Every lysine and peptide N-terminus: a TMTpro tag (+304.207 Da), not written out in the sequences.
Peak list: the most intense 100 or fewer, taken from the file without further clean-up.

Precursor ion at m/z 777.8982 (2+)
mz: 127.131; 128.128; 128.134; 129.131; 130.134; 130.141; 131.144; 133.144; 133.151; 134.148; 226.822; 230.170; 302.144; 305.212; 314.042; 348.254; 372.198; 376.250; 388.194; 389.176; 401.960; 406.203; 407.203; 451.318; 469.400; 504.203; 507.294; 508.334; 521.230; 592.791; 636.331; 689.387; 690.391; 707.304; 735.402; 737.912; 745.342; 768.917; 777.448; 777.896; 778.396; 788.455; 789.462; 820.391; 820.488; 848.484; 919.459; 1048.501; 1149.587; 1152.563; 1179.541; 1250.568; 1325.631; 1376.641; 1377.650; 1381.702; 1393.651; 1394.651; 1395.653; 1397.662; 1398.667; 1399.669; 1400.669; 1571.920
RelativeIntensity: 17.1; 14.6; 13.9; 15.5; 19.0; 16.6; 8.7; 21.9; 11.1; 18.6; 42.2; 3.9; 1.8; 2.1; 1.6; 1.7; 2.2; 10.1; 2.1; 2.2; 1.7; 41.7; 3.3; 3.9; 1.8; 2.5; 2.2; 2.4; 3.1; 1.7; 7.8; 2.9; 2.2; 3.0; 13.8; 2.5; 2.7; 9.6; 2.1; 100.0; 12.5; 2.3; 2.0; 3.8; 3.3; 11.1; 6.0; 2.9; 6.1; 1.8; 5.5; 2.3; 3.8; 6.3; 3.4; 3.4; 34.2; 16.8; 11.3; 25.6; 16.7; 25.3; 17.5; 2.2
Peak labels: 406.20 -> y4, 521.23 -> y5 +D, 707.30 -> y6 +W, 820.39 -> y7 +I, 919.46 -> y8 +V, 1048.50 -> y9 +E, 1179.54 -> y10 +M, 376.25 -> b1 +A, 507.29 -> b2 +M, 636.33 -> b3 +E, 735.40 -> b4 +V, 848.48 -> b5 +I, 1149.59 -> b7 +WD, 302.14 -> y3-NH3, 388.19 -> y4-H2O, 389.18 -> y4-NH3, 504.20 -> y5-NH3, 348.25 -> a1, 820.49 -> a5, 777.90 -> parent^2+, 305.21 -> tag ion, 127.13 -> reporter ion, 128.13 -> reporter ion, 128.13 -> reporter ion, 129.13 -> reporter ion, 130.13 -> reporter ion, 130.14 -> reporter ion, 131.14 -> reporter ion, 133.14 -> reporter ion, 133.15 -> reporter ion, 134.15 -> reporter ion, 407.20 -> y4 M+1, 778.40 -> parent^2+ M+1
Top candidate: AMEVIWDSGSR - 99%
PTMs: only the fixed ones
Theoretical neutral mass: 1553.7833 Da
Precursor mass error: -0.9 ppm
Share of listed intensity explained: 61%
Cleavages seen: 7 of 10
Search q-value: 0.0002
Organism: Bdellovibrio bacteriovorus
Precursor neutral mass: 1553.782 Da

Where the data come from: Sample origin: Bdellovibrio bacteriovorus HD100. Sample details: strain: HD100 and K-12 MG1655; material: cell pellet; genotype: wild type; medium: Ca/HEPES buffer. The proteins underwent trypsin digestion. Instrument for these spectra: Orbitrap Fusion Lumos.